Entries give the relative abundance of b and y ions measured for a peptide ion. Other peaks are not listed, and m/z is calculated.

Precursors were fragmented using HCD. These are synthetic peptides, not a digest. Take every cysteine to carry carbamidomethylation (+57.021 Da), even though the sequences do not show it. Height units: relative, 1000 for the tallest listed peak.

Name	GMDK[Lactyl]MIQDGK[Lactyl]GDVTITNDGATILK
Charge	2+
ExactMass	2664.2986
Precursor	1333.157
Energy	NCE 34
# Peak m/z	Abundance	Ion
147.113	555	y1
504.212	948	b4
602.387	603	y6
635.253	591	b5
1417.753	1000	y14
1674.891	568	y16

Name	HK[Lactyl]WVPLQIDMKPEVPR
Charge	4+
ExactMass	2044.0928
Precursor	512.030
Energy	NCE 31
# Peak m/z	Abundance	Ion
175.119	684	y1
186.124	22	y3^2
272.172	332	y2
299.171	208	y5^2
321.180	13	b7^3
338.182	246	b2
360.695	41	b5^2
363.219	147	y6^2
371.240	162	y3
397.217	28	b9^3
417.237	93	b6^2
474.931	15	y12^3
483.595	78	b11^3
486.253	225	y8^2
500.283	88	y4
524.262	261	b3
542.795	198	y9^2
595.322	223	b9^2
597.336	1000	y5
606.824	192	y10^2
623.330	685	b4
624.334	161	b15^3
663.366	164	y11^2
711.892	118	y12^2
725.430	63	y6
833.467	105	b6
856.471	83	y7
961.525	61	b7
971.498	84	y8
1084.582	19	y9

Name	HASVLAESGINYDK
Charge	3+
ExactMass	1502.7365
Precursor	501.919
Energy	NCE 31
# Peak m/z	Abundance	Ion
147.113	1000	y1
209.103	329	b2
254.648	20	b5^2
262.140	172	y2
290.166	102	b6^2
296.135	264	b3
354.687	33	b7^2
355.179	196	y6^2
395.204	542	b4
398.203	64	b8^2
398.695	190	y7^2
425.203	361	y3
483.256	869	b10^2
508.288	995	b5
539.246	641	y4
555.277	38	y10^2
579.325	478	b6
621.809	32	b12^2
652.330	212	y5
708.367	145	b7
709.352	419	y6
796.384	553	y7
852.421	151	b9
925.426	194	y8
996.463	18	y9

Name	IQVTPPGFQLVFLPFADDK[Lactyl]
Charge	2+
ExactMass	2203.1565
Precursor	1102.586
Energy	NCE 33
# Peak m/z	Abundance	Ion
242.150	1000	b2
334.161	244	y2
341.218	760	b3
442.266	77	b4
449.188	215	y3
520.225	189	y4
667.293	46	y5
764.346	928	y6
833.430	75	y14^2
840.461	68	b8
877.430	192	y7
881.956	467	y15^2
1024.499	229	y8
1123.567	109	y9
1236.651	76	y10
1364.710	45	y11
1568.800	45	y13
1665.852	72	y14
1762.905	163	y15

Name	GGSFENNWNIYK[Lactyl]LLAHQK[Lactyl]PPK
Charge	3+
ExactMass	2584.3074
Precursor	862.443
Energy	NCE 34
# Peak m/z	Abundance	Ion
115.050	47	b2
147.113	205	y1
171.113	58	y3^2
202.082	175	b3
244.166	325	y2
341.218	1000	y3
403.730	68	y6^2
541.334	86	y4
669.393	75	y5
733.922	65	y11^2
806.452	251	y6
847.485	133	y13^2
877.489	173	y7
940.525	82	y14^2
990.573	162	y8
1103.657	164	y9
1303.773	128	y10
1466.837	188	y11

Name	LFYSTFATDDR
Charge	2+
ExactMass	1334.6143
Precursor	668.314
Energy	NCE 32
# Peak m/z	Abundance	Ion
175.119	985	y1
261.160	1000	b2
290.146	461	y2
424.223	211	b3
506.221	225	y4
511.255	29	b4
538.238	80	y9^2
577.258	201	y5
724.326	220	y6
825.374	220	y7
830.408	106	b7
912.406	678	y8
1046.483	21	b9
1075.469	362	y9
1222.537	186	y10